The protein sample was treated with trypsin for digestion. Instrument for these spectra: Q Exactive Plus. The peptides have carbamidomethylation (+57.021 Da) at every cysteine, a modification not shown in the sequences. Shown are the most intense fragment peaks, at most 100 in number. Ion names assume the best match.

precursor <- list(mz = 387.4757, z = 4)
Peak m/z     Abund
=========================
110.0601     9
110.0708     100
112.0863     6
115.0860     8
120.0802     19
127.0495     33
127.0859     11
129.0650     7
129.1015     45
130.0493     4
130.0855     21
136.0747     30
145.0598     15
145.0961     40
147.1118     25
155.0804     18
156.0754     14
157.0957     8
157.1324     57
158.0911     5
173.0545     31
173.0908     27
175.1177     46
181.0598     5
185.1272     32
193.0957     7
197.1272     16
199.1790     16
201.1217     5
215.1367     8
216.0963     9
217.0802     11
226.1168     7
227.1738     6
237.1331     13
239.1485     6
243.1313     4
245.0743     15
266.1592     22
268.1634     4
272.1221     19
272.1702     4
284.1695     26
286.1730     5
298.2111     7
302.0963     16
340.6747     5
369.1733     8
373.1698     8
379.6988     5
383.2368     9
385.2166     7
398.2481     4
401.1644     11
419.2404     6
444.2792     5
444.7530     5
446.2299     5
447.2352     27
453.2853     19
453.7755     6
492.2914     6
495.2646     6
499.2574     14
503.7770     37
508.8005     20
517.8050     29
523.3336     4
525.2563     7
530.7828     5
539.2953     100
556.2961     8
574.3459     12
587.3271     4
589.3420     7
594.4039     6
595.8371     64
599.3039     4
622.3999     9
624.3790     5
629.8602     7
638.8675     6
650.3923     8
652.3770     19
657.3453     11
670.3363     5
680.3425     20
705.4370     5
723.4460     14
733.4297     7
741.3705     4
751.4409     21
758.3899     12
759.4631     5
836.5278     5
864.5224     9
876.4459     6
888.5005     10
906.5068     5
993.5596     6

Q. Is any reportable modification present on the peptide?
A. No reportable modification.

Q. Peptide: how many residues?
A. It has 15 residues.

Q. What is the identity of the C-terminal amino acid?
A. It is arginine (R).

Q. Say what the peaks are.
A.
175.1177: y1
446.2299: y4
680.3425: y6
340.6747: y6^2+
447.2352: y8^2+
503.7770: y9^2+
539.2953: y10^2+
595.8371: y11^2+
652.3770: y12^2+
173.0908: b2
158.0911: y1-NH3
495.2646: y9-NH3^2+
530.7828: y10-NH3^2+
587.3271: y11-NH3^2+
155.0804: b2-H2O
226.1168: b3-H2O
145.0961: a2
268.1634: internal-TAL-H2O
272.1221: internal-AAE
286.1730: internal-TAL
298.2111: internal-ALL
398.2481: internal-ALGR
110.0708: imm H
112.0863: imm R-NH3

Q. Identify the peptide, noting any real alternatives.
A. ATALLALGRPHAAER (99%)

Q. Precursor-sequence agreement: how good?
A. -0.2 ppm, based on a calculated m/z of 387.4758.

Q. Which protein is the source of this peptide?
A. Uncharacterized protein (PTTT1_LOCUS416, A0A8J9SWS6), residues 68 to 82.

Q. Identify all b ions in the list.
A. b2.

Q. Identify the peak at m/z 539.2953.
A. What appears at m/z 539.2953 is y10^2+, namely the last 10 residues (ALGRPHAAER), charge 2+.